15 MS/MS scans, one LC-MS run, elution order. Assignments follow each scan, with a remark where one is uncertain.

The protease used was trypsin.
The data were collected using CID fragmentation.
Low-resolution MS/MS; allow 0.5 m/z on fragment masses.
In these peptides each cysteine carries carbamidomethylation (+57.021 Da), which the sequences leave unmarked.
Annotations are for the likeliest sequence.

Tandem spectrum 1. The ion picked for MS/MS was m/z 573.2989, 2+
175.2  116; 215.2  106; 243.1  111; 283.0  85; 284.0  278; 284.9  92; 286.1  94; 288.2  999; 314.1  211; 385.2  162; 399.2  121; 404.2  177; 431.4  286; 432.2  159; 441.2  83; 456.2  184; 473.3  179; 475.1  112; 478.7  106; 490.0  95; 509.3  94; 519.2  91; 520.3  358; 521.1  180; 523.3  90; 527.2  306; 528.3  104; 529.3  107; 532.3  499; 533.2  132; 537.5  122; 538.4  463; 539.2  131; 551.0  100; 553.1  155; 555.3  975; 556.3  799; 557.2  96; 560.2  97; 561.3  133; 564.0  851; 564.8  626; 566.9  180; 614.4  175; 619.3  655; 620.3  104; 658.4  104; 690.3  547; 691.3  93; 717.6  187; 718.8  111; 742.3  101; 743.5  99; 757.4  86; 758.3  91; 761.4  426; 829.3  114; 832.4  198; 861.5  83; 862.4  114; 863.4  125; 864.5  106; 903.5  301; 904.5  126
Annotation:
y1 175.2
y4 404.2
y5 475.1
y6 532.3
y7 619.3
y8 690.3
y9 761.4
y10 832.4
y11 903.5
b2 243.1
b3 314.1
b4 385.2
b5 456.2
b6 527.2
b7 614.4
b9 742.3
b10 829.3
b6-H2O 509.3
a2 215.2
a3 286.1
parent-H2O++ 564.0
b6 isotope 528.3
y6 isotope 533.2
y7 isotope 620.3
y8 isotope 691.3
y11 isotope 904.5
Ranking: {"LEAAAASGASAAR": "99%"}

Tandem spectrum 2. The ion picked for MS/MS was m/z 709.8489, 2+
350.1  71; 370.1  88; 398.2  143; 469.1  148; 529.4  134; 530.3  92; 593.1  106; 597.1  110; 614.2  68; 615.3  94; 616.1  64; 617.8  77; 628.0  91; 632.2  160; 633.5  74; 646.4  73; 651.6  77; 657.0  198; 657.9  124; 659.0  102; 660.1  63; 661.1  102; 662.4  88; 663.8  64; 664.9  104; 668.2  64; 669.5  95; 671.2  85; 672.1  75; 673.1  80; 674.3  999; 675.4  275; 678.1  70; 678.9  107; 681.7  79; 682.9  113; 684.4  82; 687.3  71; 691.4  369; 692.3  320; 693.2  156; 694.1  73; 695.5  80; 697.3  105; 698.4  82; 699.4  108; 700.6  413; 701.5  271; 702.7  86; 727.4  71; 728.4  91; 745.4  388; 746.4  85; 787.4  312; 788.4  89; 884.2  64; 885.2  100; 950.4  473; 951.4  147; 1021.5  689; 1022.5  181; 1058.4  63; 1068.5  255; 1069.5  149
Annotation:
y7 674.3
y8 787.4
y9 950.4
y10 1021.5
y12++ 617.8
b4 398.2
b5 469.1
b6 632.2
b7 745.4
b6-H2O 614.2
b6-NH3 615.3
b7-H2O 727.4
b7-NH3 728.4
a4 370.1
parent-H2O++ 700.6
y7 isotope 675.4
b7 isotope 746.4
y8 isotope 788.4
y9 isotope 951.4
y10 isotope 1022.5
Ranking: {"SPNVAYIPSGDNGK": "90%"}

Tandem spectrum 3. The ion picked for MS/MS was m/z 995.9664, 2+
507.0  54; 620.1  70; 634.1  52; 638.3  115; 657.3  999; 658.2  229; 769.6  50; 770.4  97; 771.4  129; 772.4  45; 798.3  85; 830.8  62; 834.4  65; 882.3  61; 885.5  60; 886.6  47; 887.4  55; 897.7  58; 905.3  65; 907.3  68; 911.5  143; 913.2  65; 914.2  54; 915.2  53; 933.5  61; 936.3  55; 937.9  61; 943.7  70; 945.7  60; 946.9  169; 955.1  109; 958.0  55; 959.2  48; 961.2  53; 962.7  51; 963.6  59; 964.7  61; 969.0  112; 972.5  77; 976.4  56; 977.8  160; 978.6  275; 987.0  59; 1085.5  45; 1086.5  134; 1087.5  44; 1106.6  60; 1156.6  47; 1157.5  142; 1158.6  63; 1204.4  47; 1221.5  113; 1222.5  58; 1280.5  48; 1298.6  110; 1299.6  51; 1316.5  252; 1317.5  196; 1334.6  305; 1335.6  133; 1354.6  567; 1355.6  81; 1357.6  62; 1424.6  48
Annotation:
y7 657.3
y8 770.4
y9 885.5
y10 972.5
y11 1086.5
y12 1157.5
y14 1357.6
b9 834.4
b10 905.3
b13 1221.5
b14 1334.6
b10-H2O 887.4
b13-NH3 1204.4
b14-H2O 1316.5
parent-H2O++ 987.0
y7 isotope 658.2
y11 isotope 1087.5
y12 isotope 1158.6
b13 isotope 1222.5
b14 isotope 1335.6
Ranking: {"DSTTASASLANSDLPGPGSSR": "90%"}

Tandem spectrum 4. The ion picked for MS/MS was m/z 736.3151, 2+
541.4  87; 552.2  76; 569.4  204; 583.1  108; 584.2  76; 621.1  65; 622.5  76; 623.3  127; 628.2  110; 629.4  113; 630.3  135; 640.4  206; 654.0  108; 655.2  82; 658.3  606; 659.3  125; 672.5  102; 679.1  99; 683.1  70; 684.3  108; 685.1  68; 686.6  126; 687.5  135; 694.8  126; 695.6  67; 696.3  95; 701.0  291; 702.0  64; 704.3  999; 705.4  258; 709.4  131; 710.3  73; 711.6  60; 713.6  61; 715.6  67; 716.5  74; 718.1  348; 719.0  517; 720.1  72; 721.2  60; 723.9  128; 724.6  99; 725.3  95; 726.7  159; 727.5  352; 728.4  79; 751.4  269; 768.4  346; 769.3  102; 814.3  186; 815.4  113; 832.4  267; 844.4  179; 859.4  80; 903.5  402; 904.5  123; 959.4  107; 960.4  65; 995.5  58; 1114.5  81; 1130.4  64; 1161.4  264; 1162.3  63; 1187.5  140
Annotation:
y6 658.3
y7 844.4
y8 959.4
y10 1161.4
b5 628.2
b6 814.3
y6-H2O 640.4
parent-H2O++ 727.5
y6 isotope 659.3
b6 isotope 815.4
y8 isotope 960.4
y10 isotope 1162.3
Ranking: {"YFSDDWPNNASR": "90%"}

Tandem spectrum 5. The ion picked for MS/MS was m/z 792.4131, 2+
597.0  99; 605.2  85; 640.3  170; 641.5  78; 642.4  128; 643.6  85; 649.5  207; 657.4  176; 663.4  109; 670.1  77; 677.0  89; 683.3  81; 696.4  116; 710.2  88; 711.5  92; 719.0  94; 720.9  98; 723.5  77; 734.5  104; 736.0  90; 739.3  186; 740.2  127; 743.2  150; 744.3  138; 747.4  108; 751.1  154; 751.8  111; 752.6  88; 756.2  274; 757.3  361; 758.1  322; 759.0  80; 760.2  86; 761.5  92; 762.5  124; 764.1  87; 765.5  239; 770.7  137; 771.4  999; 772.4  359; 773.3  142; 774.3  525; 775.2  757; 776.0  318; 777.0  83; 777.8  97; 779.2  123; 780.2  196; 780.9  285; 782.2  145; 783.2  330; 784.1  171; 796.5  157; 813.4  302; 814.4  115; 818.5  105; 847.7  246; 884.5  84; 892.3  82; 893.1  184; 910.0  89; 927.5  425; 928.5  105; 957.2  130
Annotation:
y8 771.4
y10 927.5
b6 657.4
b8 813.4
b6-NH3 640.3
b7-H2O 696.4
parent-H2O++ 783.2
b6-NH3 isotope 641.5
y8 isotope 772.4
b8 isotope 814.4
y10 isotope 928.5
Ranking: {"GCLLNVGVPSSPAANK": "90%"}

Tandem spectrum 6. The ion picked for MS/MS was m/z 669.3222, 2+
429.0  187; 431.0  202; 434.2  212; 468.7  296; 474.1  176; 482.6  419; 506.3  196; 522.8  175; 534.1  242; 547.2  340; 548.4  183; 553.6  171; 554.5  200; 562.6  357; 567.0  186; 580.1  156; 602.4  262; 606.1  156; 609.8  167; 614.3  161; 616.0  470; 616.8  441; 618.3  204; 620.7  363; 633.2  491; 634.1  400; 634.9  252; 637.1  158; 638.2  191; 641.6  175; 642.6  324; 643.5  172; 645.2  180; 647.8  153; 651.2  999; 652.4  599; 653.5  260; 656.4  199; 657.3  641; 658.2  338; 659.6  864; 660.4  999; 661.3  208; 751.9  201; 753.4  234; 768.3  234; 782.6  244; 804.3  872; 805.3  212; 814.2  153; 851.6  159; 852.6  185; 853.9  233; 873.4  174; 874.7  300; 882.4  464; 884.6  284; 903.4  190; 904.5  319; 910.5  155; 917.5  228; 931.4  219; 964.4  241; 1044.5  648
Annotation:
y3 434.2
y4 547.2
y6 804.3
y7 917.5
b5 534.1
b8 904.5
b6-H2O 645.2
parent-H2O++ 660.4
y6 isotope 805.3
Ranking: {"MSAMIEQLQMR": "90%"}

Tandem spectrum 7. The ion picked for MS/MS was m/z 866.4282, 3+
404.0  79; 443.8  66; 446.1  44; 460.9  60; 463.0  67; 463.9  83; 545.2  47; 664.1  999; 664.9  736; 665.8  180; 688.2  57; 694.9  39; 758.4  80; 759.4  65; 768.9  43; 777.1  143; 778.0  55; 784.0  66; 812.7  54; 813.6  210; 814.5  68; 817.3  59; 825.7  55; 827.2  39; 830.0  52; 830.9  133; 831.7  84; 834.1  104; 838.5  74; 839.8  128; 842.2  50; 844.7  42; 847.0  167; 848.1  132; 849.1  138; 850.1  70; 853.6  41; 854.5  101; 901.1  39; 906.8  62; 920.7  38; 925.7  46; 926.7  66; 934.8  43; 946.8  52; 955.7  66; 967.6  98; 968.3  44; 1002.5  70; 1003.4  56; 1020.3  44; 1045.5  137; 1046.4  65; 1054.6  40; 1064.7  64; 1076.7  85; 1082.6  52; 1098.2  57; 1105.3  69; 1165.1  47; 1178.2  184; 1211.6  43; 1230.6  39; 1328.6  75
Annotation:
y6 688.2
y10 1082.6
y11 1211.6
y12++ 664.1
y14++ 777.1
b10 1045.5
b18++ 955.7
b20++ 1076.7
y9-H2O 967.6
y10-H2O 1064.7
y8-H2O or b16-H2O++ 854.5
b10 isotope 1046.4
Ranking: {"YPTGTHTSTVPEDEPLLALEGNQK": "90%"}

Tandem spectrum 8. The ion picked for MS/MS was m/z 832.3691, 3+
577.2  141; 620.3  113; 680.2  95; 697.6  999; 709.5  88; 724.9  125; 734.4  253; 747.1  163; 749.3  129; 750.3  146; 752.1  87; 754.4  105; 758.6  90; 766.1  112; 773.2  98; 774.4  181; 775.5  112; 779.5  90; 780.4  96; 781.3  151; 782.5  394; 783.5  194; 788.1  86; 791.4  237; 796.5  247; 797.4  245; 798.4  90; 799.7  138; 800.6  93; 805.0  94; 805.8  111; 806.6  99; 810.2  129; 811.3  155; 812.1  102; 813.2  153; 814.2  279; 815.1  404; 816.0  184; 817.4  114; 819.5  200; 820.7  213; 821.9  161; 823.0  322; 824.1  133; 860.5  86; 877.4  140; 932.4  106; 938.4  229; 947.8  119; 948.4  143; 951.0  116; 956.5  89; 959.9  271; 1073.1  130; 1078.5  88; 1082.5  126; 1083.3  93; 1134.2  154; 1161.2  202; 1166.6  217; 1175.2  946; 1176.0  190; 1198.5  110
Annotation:
y5 620.3
y6 749.3
y7 877.4
y8 948.4
y12++ 724.9
y13++ 782.5
y16++ 959.9
y19++ 1134.2
b5 577.2
b7 819.5
b8 932.4
b13++ 774.4
b16++ 938.4
b20++ 1175.2
Ranking: {"DIANYNQLDNQEEAQEETGWK": "99%"}

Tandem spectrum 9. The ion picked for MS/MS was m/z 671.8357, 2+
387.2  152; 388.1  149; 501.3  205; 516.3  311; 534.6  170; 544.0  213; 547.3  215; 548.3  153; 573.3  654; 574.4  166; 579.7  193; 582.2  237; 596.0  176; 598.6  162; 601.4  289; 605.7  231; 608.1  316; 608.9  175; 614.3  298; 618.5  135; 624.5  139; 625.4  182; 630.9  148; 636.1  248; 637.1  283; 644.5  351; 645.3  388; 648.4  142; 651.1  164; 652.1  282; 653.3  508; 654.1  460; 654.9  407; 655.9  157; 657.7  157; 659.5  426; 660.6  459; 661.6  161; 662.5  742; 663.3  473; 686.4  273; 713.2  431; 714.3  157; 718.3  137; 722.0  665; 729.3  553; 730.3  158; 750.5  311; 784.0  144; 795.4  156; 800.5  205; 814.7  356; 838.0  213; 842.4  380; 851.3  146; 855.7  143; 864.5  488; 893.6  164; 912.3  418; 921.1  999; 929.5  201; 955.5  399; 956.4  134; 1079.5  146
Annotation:
y4 582.2
y5 729.3
y6 842.4
y7 955.5
b5 501.3
b6 614.3
parent-H2O++ 662.5
y5 isotope 730.3
y7 isotope 956.4
Ranking: {"SSNVLLFEDYR": "90%"}

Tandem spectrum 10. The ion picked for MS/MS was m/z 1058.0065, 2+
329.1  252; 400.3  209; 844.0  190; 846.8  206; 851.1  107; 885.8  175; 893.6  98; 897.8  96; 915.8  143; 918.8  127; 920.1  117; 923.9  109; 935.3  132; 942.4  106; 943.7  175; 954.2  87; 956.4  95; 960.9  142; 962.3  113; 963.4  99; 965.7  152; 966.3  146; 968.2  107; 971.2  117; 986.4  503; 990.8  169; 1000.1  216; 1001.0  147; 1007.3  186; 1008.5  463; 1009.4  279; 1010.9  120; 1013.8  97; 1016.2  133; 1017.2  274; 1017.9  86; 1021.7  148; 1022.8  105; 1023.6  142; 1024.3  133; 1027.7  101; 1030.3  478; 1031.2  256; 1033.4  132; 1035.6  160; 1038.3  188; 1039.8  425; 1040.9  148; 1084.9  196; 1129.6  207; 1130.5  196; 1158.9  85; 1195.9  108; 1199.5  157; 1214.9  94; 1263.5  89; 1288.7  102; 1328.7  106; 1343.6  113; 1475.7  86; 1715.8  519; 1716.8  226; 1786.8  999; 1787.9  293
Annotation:
y4 329.1
y5 400.3
y11 986.4
y13 1199.5
y18++ 893.6
b9 1030.3
b10 1129.6
b16 1715.8
b17 1786.8
b18++ 942.4
b9 isotope 1031.2
b16 isotope 1716.8
b17 isotope 1787.9
Ranking: {"SLEELSKENVGDDDAIAPGGV": "90%"}

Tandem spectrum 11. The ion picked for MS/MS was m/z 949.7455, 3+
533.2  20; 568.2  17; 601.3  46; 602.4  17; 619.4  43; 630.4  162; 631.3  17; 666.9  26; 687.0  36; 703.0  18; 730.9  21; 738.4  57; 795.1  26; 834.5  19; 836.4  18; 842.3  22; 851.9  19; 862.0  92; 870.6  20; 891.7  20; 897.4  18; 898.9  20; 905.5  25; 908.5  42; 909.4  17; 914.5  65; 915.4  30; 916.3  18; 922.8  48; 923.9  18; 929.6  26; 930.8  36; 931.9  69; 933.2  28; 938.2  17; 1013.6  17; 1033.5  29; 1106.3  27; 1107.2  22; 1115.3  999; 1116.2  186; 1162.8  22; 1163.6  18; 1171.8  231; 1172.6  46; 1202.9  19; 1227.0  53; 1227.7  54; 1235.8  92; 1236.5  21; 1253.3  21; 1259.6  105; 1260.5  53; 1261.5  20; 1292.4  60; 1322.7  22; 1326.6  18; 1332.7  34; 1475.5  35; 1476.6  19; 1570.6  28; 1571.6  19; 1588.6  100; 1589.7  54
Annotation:
y5 533.2
y8 905.5
y10 1033.5
y12 1259.6
y12++ 630.4
y13++ 687.0
y25++ 1253.3
b16 1475.5
b16++ 738.4
b17 1588.6
b17++ 795.1
b19-H2O++ 898.9
y12 isotope 1260.5
b16 isotope 1476.6
b17 isotope 1589.7
Ranking: {"SLAATAADGDDDEGDALPEGACVLDGADR": "90%"}

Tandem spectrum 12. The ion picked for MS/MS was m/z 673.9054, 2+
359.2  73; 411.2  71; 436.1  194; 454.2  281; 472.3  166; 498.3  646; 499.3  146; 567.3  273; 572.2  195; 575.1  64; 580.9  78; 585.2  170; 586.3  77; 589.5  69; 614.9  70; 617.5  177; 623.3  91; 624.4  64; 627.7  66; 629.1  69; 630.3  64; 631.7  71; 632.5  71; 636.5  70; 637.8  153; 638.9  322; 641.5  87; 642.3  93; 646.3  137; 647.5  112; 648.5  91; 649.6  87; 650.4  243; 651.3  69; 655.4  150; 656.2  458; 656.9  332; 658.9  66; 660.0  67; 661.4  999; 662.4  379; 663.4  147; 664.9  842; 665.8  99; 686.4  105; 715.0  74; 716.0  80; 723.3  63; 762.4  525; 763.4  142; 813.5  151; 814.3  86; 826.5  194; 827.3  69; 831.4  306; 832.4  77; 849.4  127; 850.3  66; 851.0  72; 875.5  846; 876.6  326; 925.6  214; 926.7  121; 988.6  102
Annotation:
y4 498.3
y5 661.4
y6 762.4
y7 875.5
y8 988.6
y10++ 580.9
b4 359.2
b5 472.3
b6 585.2
b7 686.4
b8 849.4
b5-H2O 454.2
b6-H2O 567.3
b8-H2O 831.4
parent-H2O++ 664.9
y4 isotope 499.3
b6 isotope 586.3
y5 isotope 662.4
y6 isotope 763.4
b8-H2O isotope 832.4
b8 isotope 850.3
y7 isotope 876.6
Ranking: {"SVATILTYPLIR": "99%"}

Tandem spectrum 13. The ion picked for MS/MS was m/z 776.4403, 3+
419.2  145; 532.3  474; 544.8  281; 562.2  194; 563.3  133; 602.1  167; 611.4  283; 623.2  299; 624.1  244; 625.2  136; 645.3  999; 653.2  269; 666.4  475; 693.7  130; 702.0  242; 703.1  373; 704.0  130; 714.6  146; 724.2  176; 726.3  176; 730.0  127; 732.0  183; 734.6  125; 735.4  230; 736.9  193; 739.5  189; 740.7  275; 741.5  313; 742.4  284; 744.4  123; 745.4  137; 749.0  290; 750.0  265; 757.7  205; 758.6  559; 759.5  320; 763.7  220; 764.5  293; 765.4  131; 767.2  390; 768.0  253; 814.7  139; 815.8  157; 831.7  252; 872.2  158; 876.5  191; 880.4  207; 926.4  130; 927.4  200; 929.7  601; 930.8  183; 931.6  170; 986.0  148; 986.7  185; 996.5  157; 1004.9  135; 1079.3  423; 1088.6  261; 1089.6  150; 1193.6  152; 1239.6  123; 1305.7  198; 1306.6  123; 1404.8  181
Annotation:
y6 666.4
y8 876.5
y10 1088.6
y10++ 544.8
y11++ 623.2
y13++ 702.0
y14++ 758.6
y15++ 815.8
y16++ 872.2
y17++ 929.7
y18++ 986.0
y20++ 1079.3
b10 996.5
b12 1239.6
b14++ 726.3
b16++ 831.7
b17++ 880.4
b12-H2O++ 611.4
y10 isotope 1089.6
Ranking: {"AVDAIDLNLASRPDPLPLPALR": "99%"}

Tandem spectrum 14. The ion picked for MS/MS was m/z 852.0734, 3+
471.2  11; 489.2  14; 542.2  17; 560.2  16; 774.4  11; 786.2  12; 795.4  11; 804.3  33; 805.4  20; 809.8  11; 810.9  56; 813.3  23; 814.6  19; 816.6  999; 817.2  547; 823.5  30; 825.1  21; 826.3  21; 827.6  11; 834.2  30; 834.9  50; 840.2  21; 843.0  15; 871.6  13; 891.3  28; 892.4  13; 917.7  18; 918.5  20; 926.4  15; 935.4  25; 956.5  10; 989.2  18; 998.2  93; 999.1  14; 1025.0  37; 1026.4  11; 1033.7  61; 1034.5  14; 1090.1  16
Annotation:
y7 804.3
y8 891.3
y18++ 998.2
b10 813.3
b17-H2O++ 823.5
y7 isotope 805.4
y8 isotope 892.4
Ranking: {"SGASSVAPGVLCVLDSYSGEELNSR": "90%"}

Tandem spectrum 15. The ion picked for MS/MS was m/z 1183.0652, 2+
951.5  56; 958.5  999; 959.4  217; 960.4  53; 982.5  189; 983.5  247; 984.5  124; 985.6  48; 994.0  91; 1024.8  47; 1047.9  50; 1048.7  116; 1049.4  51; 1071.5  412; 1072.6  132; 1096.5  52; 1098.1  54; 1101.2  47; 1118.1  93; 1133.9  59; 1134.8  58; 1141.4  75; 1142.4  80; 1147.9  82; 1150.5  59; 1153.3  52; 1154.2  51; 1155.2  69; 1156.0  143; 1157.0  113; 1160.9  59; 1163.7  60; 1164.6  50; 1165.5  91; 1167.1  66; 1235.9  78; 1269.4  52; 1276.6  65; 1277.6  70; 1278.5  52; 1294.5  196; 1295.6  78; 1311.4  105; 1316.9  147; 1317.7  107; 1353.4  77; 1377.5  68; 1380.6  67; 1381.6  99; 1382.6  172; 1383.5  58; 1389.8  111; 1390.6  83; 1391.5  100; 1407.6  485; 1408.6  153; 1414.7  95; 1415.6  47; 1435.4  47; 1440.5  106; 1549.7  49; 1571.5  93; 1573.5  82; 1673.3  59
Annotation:
y8 958.5
y9 1071.5
y11 1317.7
y12 1414.7
b8 951.5
b11 1294.5
b12 1407.6
b11-H2O 1276.6
b11-NH3 1277.6
y8 isotope 959.4
y9 isotope 1072.6
b11-NH3 isotope 1278.5
b11 isotope 1295.6
b12 isotope 1408.6
y12 isotope 1415.6
Ranking: {"FLQMSDDNPFVIPEMDPTLR": "60%", "other": "40%"}